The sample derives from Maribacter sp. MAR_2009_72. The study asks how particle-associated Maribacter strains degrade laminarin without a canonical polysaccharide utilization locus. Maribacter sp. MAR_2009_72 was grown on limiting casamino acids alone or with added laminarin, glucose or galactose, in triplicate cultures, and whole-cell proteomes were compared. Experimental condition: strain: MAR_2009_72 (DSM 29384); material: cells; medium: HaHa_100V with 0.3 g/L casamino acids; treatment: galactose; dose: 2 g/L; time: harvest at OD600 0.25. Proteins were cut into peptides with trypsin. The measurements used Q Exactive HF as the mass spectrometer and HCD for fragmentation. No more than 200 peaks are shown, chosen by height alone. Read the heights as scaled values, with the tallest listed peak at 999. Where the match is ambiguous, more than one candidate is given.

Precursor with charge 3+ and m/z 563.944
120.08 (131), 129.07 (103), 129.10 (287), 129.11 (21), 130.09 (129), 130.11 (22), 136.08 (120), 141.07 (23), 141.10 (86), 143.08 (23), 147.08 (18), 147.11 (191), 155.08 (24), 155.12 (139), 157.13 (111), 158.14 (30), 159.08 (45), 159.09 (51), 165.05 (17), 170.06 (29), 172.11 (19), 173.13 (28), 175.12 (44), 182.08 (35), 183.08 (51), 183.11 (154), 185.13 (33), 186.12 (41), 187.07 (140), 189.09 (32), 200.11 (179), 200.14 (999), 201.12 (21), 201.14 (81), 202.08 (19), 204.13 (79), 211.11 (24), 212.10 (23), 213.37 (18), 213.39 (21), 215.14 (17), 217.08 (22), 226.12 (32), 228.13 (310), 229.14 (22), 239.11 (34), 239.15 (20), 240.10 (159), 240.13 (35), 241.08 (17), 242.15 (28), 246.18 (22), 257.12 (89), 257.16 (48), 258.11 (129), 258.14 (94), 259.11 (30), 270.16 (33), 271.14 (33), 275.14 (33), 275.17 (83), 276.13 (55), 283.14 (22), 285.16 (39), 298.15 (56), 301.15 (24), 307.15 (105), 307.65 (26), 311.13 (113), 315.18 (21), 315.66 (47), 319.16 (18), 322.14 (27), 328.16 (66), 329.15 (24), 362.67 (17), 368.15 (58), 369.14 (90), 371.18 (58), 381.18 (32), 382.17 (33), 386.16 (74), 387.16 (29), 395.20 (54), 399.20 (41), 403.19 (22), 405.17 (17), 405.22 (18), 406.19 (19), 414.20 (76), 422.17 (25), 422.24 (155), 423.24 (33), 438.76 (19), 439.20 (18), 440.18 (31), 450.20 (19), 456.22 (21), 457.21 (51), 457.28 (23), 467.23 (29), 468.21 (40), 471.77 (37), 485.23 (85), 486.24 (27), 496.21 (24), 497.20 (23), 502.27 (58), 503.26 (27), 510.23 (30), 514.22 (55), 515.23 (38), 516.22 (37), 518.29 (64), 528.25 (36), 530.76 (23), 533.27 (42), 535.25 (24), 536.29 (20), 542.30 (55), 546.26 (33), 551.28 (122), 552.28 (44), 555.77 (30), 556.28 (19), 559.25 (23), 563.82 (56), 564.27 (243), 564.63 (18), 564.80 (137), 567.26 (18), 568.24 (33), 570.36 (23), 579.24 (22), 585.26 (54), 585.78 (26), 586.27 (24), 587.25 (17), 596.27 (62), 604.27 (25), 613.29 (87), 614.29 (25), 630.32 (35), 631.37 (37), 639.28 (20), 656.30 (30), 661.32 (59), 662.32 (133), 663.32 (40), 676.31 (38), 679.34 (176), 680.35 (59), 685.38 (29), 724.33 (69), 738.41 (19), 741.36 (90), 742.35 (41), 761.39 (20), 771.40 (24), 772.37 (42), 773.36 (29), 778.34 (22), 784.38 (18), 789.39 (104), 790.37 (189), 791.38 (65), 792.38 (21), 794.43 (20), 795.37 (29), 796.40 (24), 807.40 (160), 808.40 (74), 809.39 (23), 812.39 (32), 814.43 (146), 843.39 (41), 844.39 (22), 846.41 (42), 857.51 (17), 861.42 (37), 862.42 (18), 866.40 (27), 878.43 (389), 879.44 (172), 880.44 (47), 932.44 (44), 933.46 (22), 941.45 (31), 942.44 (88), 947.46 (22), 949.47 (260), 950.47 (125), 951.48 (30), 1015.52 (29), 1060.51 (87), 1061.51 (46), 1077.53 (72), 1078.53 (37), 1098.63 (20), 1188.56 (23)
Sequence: NIGEAQQAAQQEFQK - 99%
Modifications: none; Measured neutral mass: 1688.810 Da; Order taken from the database: N1-I2
Fragment assignments:
200.14 → a2
878.43 → y7
228.13 → b2
129.10 → y1-H2O
949.47 → y8
147.11 → y1
790.37 → y6-NH3
679.34 → y5
879.44 → y7 isotope
807.40 → y6
240.10 → int QE-H2O
422.24 → y3
187.07 → int GE
662.32 → y5-NH3
120.08 → F immonium
130.09 → y1-NH3
258.11 → int QE
950.47 → y8 isotope
551.28 → y4
311.13 → int EAQ-H2O
789.39 → y6-H2O
258.14 → y2-NH3
741.36 → b7
257.12 → int QQ
1060.51 → y9-NH3
613.29 → b6
485.23 → b5
275.17 → y2
201.14 → a2 isotope
414.20 → b4
808.40 → y6 isotope
1077.53 → y9
724.33 → b7-NH3
328.16 → int AQQ
791.38 → y6-NH3 isotope
596.27 → b6-NH3
680.35 → y5 isotope
661.32 → y5-H2O
276.13 → int FQ
395.20 → y6-H2O++
457.21 → int EAQQ
257.16 → a3
880.44 → y7 2nd isotope
1061.51 → y9-NH3 isotope
159.08 → int GE-CO
552.28 → y4 isotope
932.44 → y8-NH3
533.27 → y4-H2O
742.35 → b7 isotope
399.20 → int AQQA
663.32 → y5-NH3 isotope
468.21 → b5-NH3
285.16 → b3
861.42 → y7-NH3
1078.53 → y9 isotope
423.24 → y3 isotope
271.14 → int QAA
812.39 → b8
951.48 → y8 2nd isotope
795.37 → b8-NH3
467.23 → b5-H2O
486.24 → b5 isotope
866.40 → b9-NH3
614.29 → b6 isotope
211.11 → b2-NH3
329.15 → int EAQ
530.76 → y9-NH3++
1188.56 → y10-NH3
809.39 → y6 2nd isotope
143.08 → int AA
229.14 → b2 isotope
130.11 → y1-H2O isotope
792.38 → y6-NH3 2nd isotope
862.42 → y7-NH3 isotope
405.22 → y3-NH3